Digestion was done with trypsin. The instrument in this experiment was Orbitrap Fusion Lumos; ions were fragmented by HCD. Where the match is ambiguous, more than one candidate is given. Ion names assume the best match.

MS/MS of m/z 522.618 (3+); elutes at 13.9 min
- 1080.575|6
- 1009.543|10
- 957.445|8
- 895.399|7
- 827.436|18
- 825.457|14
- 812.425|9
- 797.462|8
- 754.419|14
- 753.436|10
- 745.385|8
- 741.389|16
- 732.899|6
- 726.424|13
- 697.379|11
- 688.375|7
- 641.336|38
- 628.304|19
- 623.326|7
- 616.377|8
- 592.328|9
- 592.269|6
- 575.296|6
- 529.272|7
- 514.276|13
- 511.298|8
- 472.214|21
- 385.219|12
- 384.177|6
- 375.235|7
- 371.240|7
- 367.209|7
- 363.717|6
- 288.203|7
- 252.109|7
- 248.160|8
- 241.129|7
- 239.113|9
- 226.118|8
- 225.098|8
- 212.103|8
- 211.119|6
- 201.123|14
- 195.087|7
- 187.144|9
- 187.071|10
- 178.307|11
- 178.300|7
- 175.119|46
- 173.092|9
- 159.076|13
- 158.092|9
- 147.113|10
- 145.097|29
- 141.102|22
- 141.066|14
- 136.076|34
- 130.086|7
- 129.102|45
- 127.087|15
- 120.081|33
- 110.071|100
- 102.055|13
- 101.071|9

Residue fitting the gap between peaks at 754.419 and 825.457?
The distance between the peaks is 71.038, which fits the residue mass of alanine (A), 71.037.

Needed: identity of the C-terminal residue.
Lysine (K)

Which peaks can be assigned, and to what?
147.11,y1
248.16,y2
385.22,y3
628.30,y5
741.39,y6
812.43,y7
697.38,y12 2+
732.90,y13 2+
173.09,b2
641.34,b6
754.42,b7
825.46,b8
129.10,y1-H2O
130.09,y1-NH3
367.21,y3-H2O
688.38,y12-H2O 2+
623.33,b6-H2O
145.10,a2
726.42,a7
797.46,a8
102.06,immonium E
110.07,immonium H

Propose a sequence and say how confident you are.
TATRPNLAINEHTK
Posterior probability: 0.99

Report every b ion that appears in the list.
b2, b6, b7 and b8.